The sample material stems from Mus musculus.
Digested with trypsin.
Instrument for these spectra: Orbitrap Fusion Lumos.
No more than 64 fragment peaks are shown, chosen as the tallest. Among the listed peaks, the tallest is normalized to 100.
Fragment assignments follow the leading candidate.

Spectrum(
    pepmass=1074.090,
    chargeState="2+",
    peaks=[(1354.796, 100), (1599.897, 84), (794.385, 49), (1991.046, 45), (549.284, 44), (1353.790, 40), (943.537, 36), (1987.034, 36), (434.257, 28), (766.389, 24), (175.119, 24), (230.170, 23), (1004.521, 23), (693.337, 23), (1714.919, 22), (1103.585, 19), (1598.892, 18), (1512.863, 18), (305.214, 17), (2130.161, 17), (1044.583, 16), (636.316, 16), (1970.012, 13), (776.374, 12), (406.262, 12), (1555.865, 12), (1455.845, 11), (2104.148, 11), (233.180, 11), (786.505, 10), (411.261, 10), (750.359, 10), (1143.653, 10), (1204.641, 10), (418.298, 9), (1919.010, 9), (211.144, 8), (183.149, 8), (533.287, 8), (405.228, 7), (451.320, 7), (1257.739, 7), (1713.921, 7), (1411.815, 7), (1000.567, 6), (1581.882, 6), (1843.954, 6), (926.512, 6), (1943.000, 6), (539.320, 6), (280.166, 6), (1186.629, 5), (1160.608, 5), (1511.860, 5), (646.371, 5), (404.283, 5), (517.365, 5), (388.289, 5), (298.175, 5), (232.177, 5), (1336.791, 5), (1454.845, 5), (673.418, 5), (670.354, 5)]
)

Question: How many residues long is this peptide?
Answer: Number of residues: 17.

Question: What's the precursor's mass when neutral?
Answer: 2146.165 Da. Working: subtract the proton mass 1.00728 from the m/z, then multiply by 2.

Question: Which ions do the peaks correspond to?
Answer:
175.119: y1
405.228: y3
533.287: y4
646.371: y5
943.537: y8
1044.583: y9
1143.653: y10
1353.790: y12
1454.845: y13
1511.860: y14
1598.892: y15
1713.921: y16
434.257: b1
549.284: b2
636.316: b3
693.337: b4
794.385: b5
1004.521: b7
1103.585: b8
1204.641: b9
926.512: y8-17
776.374: b5-18
1186.629: b9-18
406.262: a1
766.389: a5
183.149: internal PL-28
211.144: internal PL
280.166: internal VTP-18
298.175: internal VTP
411.261: internal TPLV
539.320: internal PSLLQ
305.214: tag ion

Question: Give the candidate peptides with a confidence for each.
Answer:
  [+304.2071]-EDSGTPLVTPSLLQMVR - 0.99

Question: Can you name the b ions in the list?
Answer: b1, b2, b3, b4, b5, b7, b8 and b9.